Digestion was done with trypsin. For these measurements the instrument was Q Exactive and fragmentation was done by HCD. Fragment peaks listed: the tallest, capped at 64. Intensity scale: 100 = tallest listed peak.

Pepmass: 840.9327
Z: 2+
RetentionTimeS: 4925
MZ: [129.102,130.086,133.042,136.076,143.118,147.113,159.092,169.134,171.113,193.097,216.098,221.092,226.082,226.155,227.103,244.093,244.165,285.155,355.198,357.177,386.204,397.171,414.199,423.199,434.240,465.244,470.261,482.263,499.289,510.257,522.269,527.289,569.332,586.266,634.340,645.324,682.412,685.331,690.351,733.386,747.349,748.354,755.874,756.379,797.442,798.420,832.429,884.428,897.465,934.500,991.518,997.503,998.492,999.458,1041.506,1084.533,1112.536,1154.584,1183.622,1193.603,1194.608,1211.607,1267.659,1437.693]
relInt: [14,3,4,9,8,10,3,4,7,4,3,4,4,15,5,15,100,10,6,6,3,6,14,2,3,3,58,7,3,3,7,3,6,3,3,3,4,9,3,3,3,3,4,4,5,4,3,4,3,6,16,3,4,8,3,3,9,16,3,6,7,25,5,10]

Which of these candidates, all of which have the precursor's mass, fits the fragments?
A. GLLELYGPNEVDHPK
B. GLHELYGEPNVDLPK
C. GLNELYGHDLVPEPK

Best fit: C
Matched b and y ions by option: 5 for A, 5 for B and 22 for C.

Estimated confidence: secure, 99%
Peak identities: y1-H2O at 129.102, y1-NH3 at 130.086, imm(Y) at 136.076, a2 at 143.118, y1 at 147.113, b2 at 171.113, internal-YG-CO at 193.097, internal-NE-CO at 216.098, internal-YG at 221.092, internal-NE-H2O at 226.082, y2-H2O at 226.155, internal-PE at 227.103, internal-NE at 244.093, y2 at 244.165, b3 at 285.155, y3-H2O at 355.198, internal-LNE at 357.177, a4 at 386.204, b4-NH3 at 397.171, b4 at 414.199, internal-GHDL at 423.199, internal-HDLV at 465.244, y4 at 470.261, a5 at 499.289, b5-NH3 at 510.257, b5 at 527.289, y5 at 569.332, y11++ at 634.340, y6 at 682.412, b6 at 690.351, y13++ at 755.874, y13++ isotope at 756.379, y7 at 797.442, p-NH3++ at 832.429, b8 at 884.428, y8 at 934.500, y9 at 991.518, b9 at 999.458, b10 at 1112.536, y10 at 1154.584, b11-H2O at 1193.603, b11-H2O isotope at 1194.608, b11 at 1211.607, y11 at 1267.659, b13 at 1437.693